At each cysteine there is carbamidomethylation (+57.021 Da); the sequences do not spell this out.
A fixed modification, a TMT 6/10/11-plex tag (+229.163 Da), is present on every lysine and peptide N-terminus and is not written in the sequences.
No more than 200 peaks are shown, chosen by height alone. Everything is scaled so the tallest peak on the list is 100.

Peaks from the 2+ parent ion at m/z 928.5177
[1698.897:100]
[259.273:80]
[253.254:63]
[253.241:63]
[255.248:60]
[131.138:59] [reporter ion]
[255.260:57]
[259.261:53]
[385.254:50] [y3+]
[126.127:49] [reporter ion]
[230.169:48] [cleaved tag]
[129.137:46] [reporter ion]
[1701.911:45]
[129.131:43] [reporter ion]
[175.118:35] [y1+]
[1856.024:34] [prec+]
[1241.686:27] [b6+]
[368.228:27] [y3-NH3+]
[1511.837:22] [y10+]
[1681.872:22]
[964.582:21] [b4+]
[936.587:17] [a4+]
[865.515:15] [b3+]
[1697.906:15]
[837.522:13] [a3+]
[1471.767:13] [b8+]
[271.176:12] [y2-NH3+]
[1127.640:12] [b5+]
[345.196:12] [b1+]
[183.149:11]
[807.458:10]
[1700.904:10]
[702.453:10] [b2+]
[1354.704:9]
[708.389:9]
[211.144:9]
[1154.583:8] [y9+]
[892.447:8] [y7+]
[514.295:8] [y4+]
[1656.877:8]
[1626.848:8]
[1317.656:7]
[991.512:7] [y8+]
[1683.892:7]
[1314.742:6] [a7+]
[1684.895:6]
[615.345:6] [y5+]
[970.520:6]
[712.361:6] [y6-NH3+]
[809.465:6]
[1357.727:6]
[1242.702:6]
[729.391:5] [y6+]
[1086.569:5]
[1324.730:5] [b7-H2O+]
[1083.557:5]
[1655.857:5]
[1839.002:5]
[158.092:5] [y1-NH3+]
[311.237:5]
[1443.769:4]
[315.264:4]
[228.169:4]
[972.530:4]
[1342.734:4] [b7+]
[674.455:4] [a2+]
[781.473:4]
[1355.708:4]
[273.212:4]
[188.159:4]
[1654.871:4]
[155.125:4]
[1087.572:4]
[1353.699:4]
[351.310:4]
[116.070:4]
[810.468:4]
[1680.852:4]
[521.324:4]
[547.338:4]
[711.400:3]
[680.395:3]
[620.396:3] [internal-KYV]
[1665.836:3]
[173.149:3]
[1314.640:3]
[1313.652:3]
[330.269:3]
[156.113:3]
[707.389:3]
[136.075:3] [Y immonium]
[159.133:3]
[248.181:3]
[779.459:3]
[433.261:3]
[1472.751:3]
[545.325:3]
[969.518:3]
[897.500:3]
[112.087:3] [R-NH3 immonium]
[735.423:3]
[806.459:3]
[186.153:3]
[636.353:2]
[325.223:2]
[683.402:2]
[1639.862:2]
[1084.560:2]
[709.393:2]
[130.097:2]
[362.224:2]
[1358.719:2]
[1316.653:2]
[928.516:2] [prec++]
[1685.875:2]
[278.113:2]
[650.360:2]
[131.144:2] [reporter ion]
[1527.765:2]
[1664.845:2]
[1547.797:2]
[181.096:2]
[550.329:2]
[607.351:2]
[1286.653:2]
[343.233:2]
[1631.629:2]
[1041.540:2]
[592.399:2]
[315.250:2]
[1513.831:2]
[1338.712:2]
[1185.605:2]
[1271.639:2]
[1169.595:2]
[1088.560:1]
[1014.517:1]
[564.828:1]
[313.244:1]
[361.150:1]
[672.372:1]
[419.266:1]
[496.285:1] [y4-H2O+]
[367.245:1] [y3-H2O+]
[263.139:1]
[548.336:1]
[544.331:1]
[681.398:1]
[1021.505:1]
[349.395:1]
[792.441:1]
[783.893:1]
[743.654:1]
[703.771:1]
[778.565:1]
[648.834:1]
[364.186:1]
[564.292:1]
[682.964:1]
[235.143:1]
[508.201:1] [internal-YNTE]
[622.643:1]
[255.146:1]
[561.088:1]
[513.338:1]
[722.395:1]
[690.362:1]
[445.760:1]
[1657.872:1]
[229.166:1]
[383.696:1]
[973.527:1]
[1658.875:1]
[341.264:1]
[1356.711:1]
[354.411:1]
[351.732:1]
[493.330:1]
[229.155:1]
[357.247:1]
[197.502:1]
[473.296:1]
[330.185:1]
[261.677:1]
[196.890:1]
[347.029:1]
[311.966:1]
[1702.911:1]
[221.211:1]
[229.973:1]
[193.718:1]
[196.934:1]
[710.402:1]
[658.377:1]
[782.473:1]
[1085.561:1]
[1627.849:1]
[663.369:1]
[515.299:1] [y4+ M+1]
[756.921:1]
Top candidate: DKYVYNTEPLR
Confidence in the match: very strong
Mods: only the fixed ones
Formula: C79[13C]8H136N18[15N]2O24
Mass error: -2.0 ppm
Explained intensity: 41%
Bond coverage: 9 of 10
Taxon: Mytilus galloprovincialis
Precursor neutral mass: 1855.021 Da

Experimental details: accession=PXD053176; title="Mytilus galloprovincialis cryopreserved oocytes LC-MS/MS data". The sample analysed here came from Mytilus galloprovincialis. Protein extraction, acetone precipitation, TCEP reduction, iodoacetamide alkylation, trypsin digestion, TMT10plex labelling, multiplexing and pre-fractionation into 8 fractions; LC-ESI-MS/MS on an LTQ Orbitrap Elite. Sample details: material: oocytes; multiplexed conditions: seawater control, DMSO 1.5 M, ethylene glycol 1.5 M, each cryoprotectant with flash freezing or monitored slow freezing; fraction: 5. The digest was prepared with trypsin. Data acquired on LTQ Orbitrap Elite.